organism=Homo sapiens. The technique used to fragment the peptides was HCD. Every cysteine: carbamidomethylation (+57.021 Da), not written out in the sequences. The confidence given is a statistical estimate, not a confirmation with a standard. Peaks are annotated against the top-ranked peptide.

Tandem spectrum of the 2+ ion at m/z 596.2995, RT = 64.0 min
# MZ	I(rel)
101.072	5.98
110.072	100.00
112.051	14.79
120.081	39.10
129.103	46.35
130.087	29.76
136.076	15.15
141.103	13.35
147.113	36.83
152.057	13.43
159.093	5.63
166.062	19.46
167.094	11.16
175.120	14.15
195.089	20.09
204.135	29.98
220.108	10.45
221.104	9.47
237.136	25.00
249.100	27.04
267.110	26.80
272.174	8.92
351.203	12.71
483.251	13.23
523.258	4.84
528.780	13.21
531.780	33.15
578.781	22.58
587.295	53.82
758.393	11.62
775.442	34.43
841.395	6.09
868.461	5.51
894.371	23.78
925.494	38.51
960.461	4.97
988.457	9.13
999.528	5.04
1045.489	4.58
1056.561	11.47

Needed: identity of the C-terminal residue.
K, lysine.

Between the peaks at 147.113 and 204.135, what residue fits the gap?
It works out to 57.022, which fits glycine (G) (residue mass 57.021).

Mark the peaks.
110.072 = imm. H | 120.081 = imm. F | 129.103 = y1-H2O | 130.087 = y1-NH3 | 147.113 = y1 | 167.094 = int. HG-CO | 195.089 = int. HG | 204.135 = y2 | 249.100 = b2-H2O | 267.110 = b2 | 351.203 = y3 | 531.780 = y9^2 | 587.295 = p-H2O^2 | 841.395 = b7 | 868.461 = y7 | 925.494 = y8 | 988.457 = b8 | 1045.489 = b9

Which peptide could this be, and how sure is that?
EHGDRVFFGK
Est. probability: 0.99
Not ruled out: none

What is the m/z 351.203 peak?
That's y3 at m/z 351.203, in other words the last 3 residues (FGK), charge 1+.

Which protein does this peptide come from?
Activating signal cointegrator 1 complex subunit 3 (ASCC3, Q8N3C0), residues 156 to 165.

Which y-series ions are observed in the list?
y1, y2, y3, y7, y8 and y9.

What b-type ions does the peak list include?
b2, b7, b8 and b9.